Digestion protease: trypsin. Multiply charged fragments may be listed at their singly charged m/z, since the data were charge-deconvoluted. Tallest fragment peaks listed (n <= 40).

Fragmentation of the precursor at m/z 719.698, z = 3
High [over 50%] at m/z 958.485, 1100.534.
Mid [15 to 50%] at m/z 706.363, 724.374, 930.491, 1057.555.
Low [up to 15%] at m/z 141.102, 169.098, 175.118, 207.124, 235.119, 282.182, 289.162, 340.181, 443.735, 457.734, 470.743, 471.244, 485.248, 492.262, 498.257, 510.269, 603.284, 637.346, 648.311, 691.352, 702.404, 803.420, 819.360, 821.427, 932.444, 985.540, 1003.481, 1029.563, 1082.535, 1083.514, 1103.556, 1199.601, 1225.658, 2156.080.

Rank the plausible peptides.
* TPRPNASPHVPAITDGQENR: 99%

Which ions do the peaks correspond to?
141.102 internal PA-CO; 169.098 internal PA; 175.118 y1; 207.124 internal PH-CO; 235.119 internal PH; 282.182 internal PAI; 289.162 y2; 470.743 b9-H2O++; 471.244 b9-H2O++ isotope; 498.257 internal PAITD; 603.284 y5; 637.346 b6; 706.363 b7-H2O; 724.374 b7; 803.420 b8-H2O; 819.360 y7; 821.427 b8; 930.491 a9; 932.444 y8; 958.485 b9; 1003.481 y9; 1029.563 a10; 1057.555 b10; 1083.514 y10-NH3; 1100.534 y10; 1199.601 y11